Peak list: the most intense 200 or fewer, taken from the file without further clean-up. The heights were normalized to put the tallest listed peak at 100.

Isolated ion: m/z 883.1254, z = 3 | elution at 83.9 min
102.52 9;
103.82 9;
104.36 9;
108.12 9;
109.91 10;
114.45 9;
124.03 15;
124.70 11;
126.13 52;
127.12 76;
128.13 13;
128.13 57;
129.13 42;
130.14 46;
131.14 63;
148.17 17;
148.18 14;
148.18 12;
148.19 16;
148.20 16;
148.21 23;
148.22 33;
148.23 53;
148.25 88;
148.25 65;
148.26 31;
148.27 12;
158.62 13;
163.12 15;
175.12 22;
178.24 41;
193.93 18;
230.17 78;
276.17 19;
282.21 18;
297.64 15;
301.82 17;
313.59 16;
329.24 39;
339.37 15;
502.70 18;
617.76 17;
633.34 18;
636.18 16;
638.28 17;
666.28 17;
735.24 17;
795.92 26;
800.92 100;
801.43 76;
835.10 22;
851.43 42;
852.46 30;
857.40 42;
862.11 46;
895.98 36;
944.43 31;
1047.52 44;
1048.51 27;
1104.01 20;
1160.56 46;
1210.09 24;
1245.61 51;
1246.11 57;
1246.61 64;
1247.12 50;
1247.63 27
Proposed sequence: [+229.1629]-VITEEMN[+0.9840]GK[+229.1629]ELSPGSGPGETR (0.80); alternatively other (0.20)
Measured neutral mass: 2646.354 Da
What each peak is:
- 175.12: y1
- 276.17: y2
- 857.40: y9
- 944.43: y10
- 800.92: y14(2+)
- 329.24: b1
- 1047.52: b7
- 795.92: b10(2+)
- 852.46: b11(2+)
- 895.98: b12(2+)
- 230.17: cleaved tag
- 126.13: reporter ion
- 127.12: reporter ion
- 128.13: reporter ion
- 128.13: reporter ion
- 129.13: reporter ion
- 130.14: reporter ion
- 131.14: reporter ion
- 801.43: y14(2+) isotope
- 1048.51: b7 isotope

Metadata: In terms of species, the sample is from Felis catus. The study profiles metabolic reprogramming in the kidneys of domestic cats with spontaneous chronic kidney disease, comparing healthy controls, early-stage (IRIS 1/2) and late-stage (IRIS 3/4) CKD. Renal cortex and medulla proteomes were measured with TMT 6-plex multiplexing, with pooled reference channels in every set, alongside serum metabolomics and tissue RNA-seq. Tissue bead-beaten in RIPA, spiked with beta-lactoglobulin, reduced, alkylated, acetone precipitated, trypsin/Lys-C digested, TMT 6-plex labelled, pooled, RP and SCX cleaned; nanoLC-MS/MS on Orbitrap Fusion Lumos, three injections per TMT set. The sample: material: kidney cortex. Proteolysis was carried out with trypsin. Mass spectrometer used: Orbitrap Fusion Lumos.